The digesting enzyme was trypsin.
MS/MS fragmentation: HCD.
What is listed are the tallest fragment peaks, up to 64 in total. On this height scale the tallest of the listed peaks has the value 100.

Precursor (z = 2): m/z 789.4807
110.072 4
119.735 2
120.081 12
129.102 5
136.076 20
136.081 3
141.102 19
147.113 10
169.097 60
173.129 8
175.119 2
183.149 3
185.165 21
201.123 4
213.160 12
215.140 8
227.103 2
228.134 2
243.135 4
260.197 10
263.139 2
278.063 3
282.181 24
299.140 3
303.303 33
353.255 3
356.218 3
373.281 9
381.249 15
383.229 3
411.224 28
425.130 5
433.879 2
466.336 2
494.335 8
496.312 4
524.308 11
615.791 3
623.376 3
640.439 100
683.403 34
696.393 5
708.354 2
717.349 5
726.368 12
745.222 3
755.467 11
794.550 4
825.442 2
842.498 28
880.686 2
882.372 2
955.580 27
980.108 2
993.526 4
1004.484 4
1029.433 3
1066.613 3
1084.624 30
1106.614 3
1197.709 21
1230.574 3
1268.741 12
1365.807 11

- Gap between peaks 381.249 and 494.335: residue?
  Gap 113.086: leucine or isoleucine (L/I), residue mass 113.084.

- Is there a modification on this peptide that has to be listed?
  The answer is no.

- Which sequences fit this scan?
  VLPALELSDPGLLLK (0.99)

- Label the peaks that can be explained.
  - y1-H2O, 129.102
- int PA-CO, 141.102
- y1, 147.113
- int PA, 169.097
- int LS-CO, 173.129
- a2, 185.165
- int LS, 201.123
- b2, 213.160
- int LE-CO, 215.140
- int LE, 243.135
- y2, 260.197
- int LPA, 282.181
- a4, 353.255
- int LEL, 356.218
- y3, 373.281
- b4, 381.249
- int PALE, 411.224
- a5, 466.336
- b5, 494.335
- int PALEL, 524.308
- b6, 623.376
- y6, 640.439
- y13^2, 683.403
- y7, 755.467
- y8, 842.498
- y9, 955.580
- y10-H2O, 1066.613
- y10, 1084.624
- y11, 1197.709
- y12, 1268.741
- y13, 1365.807